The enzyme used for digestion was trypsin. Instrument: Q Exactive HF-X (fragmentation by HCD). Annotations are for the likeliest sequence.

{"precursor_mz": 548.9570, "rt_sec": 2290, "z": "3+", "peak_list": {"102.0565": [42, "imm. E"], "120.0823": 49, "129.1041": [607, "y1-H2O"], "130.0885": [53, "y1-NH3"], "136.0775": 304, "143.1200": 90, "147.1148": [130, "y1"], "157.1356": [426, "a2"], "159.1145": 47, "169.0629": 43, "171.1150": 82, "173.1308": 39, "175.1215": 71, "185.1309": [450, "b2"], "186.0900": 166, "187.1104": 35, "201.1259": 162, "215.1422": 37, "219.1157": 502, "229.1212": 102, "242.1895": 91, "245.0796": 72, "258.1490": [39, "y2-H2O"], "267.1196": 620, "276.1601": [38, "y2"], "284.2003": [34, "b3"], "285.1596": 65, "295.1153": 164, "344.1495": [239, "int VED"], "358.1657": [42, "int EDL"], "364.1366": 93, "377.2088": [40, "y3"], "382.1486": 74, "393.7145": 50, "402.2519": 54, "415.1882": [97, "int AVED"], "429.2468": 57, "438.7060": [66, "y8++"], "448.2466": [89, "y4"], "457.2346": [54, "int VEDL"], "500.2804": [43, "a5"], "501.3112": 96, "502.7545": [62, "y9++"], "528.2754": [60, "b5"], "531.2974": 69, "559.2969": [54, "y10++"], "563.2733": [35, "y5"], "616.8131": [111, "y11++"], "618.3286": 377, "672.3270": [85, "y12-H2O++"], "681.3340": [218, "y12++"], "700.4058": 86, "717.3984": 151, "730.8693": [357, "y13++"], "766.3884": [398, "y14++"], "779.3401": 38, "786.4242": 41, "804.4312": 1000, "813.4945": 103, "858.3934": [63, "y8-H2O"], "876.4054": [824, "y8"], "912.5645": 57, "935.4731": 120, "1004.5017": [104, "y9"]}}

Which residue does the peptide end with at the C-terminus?
Lysine (K)

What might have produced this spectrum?
#1 IAVEDLKPSEDATEK: 0.99
Likely interfering peptide: YMSVSEINR (2+, m/z 549.77): y1 175.1215, b2 295.1153, b3 382.1486, y3 402.2519, y4 531.2974, y5 618.3286, y6 717.3984, y7 804.4312, y8 935.4731